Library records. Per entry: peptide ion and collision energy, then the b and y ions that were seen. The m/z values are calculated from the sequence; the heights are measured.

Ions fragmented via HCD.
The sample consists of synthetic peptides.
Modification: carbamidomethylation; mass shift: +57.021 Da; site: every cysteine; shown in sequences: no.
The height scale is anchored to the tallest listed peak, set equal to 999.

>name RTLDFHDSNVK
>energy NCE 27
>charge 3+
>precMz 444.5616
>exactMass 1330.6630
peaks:
147.113 Th, 254 <y1>
246.181 Th, 42 <y2>
350.175 Th, 368 <y6 2+>
371.240 Th, 33 <b3>
385.701 Th, 82 <b6 2+>
423.709 Th, 775 <y7 2+>
443.214 Th, 178 <b7 2+>
447.256 Th, 113 <y4>
486.267 Th, 999 <b4>
486.730 Th, 114 <b8 2+>
543.752 Th, 464 <b9 2+>
562.283 Th, 399 <y5>
593.286 Th, 161 <b10 2+>
633.336 Th, 349 <b5>
699.342 Th, 101 <y6>
$$$$

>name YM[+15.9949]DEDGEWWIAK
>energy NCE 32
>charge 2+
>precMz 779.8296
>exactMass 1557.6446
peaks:
147.113 Th, 374 <y1>
218.150 Th, 999 <y2>
311.106 Th, 471 <b2>
331.234 Th, 582 <y3>
426.133 Th, 295 <b3>
517.313 Th, 547 <y4>
555.176 Th, 64 <b4>
670.202 Th, 56 <b5>
698.298 Th, 33 <y11 2+>
703.393 Th, 304 <y5>
727.224 Th, 11 <b6>
832.435 Th, 48 <y6>
856.267 Th, 50 <b7>
889.457 Th, 309 <y7>
1004.484 Th, 310 <y8>
1042.346 Th, 59 <b8>
1133.526 Th, 158 <y9>
1228.425 Th, 24 <b9>
1248.553 Th, 600 <y10>
1395.589 Th, 36 <y11>
$$$$

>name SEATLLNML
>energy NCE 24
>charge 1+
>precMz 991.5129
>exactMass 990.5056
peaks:
263.142 Th, 29 <y2>
288.119 Th, 49 <b3>
377.185 Th, 77 <y3>
389.167 Th, 95 <b4>
490.269 Th, 212 <y4>
502.251 Th, 407 <b5>
603.353 Th, 137 <y5>
615.335 Th, 565 <b6>
704.401 Th, 106 <y6>
729.378 Th, 359 <b7>
775.438 Th, 68 <y7>
860.418 Th, 999 <b8>
$$$$